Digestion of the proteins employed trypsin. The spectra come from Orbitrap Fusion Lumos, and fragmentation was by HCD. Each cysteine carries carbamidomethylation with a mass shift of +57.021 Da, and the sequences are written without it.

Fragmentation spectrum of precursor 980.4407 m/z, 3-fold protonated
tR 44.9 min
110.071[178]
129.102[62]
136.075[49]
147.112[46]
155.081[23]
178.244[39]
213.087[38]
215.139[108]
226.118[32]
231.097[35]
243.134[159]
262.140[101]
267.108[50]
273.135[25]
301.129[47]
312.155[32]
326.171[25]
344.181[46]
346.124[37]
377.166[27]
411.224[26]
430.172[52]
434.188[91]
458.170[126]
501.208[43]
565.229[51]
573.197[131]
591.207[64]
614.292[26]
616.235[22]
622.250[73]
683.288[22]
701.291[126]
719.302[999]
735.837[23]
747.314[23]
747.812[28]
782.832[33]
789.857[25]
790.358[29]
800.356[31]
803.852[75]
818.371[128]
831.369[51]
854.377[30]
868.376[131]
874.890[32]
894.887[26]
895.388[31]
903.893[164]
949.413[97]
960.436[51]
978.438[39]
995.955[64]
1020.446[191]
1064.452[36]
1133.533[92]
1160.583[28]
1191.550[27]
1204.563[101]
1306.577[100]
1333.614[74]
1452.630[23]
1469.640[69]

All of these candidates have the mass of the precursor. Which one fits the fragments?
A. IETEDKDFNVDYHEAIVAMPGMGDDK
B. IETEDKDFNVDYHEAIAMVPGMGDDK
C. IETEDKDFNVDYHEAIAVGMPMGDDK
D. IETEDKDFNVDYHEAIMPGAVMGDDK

B
For the b and y ions, the match counts are 24 for A, 27 for B, 24 for C and 22 for D.

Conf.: very strong, 99%
Assigned peaks: 719.30: y7, 1020.45: y10, 110.07: Imm-H, 903.89: b15(2+), 243.13: b2, 868.38: b14(2+), 573.20: internal-PGMGDD, 818.37: y8, 458.17: internal-PGMGD, 701.29: y7-H2O, 215.14: a2, 262.14: y2, 1204.56: y12, 1306.58: b11, 949.41: y9, 1133.53: y11, 434.19: y4, 803.85: b13(2+), 1333.61: y13, 622.25: y6, 1469.64: b12, 995.96: b17(2+), 129.10: y1-H2O, 430.17: internal-YHE, 960.44: b16(2+), 565.23: y5, 831.37: b7, 267.11: internal-HE, 136.08: Imm-Y, 301.13: internal-YH, 344.18: b3, 147.11: y1, 501.21: internal-YHEA, 978.44: b8, 213.09: internal-ET-H2O, 346.12: internal-TED, 231.10: internal-ET, 874.89: y16(2+), 895.39: b15-NH3(2+), 800.36: y8-H2O, 1191.55: b10, 377.17: y3, 894.89: b15-H2O(2+), 326.17: b3-H2O, 273.14: internal-YH-CO, 155.08: internal-PG, 735.84: y14(2+)